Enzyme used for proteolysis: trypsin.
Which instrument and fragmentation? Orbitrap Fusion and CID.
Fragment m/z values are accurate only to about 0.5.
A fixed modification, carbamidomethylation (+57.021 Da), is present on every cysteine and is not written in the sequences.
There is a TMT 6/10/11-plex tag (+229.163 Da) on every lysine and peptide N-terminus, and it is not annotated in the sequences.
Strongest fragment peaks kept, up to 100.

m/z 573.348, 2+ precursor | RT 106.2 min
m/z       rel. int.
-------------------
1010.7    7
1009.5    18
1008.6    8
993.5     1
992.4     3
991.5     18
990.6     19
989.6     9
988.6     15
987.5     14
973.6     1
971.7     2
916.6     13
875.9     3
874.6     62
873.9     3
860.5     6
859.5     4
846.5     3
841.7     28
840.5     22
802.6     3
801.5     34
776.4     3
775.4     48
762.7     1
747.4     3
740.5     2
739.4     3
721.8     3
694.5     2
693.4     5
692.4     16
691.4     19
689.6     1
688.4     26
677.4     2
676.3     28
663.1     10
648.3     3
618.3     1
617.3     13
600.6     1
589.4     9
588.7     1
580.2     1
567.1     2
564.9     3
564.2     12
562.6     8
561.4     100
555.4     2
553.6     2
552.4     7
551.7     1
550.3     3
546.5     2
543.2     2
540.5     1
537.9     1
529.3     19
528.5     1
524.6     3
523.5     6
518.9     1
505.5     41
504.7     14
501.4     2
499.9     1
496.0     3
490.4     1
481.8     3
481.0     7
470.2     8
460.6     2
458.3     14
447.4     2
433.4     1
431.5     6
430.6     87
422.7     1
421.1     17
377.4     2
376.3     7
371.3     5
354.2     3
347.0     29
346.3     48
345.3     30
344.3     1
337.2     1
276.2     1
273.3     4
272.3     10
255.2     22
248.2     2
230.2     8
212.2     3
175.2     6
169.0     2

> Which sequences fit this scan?
DLAFVVPR (confident)

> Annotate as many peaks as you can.
y1 = 175.2, y2-NH3 = 255.2, y2 = 272.3, b1 = 345.3, y3-NH3 = 354.2, y3 = 371.3, b2 = 458.3, a3 = 501.4, b3 = 529.3, precursor-H2O^2+ = 564.2, y5 = 617.3, y5 13C = 618.3, b4 = 676.3, b4 13C = 677.4, y6 = 688.4, b5 = 775.4, b5 13C = 776.4, y7 = 801.5, y7 13C = 802.6, b6 = 874.6, b7 = 971.7

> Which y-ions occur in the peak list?
y1, y2, y3, y5, y6 and y7.